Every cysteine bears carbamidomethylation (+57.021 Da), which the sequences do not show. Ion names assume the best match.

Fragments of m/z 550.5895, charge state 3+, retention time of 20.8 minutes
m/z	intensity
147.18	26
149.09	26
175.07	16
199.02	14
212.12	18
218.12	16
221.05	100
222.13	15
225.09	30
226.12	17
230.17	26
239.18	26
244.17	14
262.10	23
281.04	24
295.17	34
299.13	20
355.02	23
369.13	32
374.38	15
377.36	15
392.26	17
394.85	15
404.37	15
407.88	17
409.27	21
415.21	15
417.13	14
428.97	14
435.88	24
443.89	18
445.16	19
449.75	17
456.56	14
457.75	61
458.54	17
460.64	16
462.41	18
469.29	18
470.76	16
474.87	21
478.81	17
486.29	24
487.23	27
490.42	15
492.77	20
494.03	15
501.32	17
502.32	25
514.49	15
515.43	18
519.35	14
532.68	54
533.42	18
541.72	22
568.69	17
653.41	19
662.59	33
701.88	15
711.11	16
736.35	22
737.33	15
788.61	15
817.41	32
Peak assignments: 457.75 is b8++, 662.59 is y11++, 369.13 is y6++, 230.17 is b2, 147.18 is y1, 262.10 is y2, 736.35 is y6, 212.12 is b2-H2O, 501.32 is b9++, 711.11 is y12++, 244.17 is y2-H2O
Assignment: TKPPPTYESEEEDK - 0.99
Chemical formula: C71H108N16O29
Calculated monoisotopic mass: 1648.7468 Da
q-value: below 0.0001
Protein match: Bromodomain-containing protein 4 (Brd4, Q9ESU6)
Location: 594-607
Protein's organism: Mus musculus
Measured neutral mass: 1648.747 Da

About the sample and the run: Taxon: Mus musculus. The digesting enzyme was trypsin. MS2 resolution: low (0.5 m/z tolerance).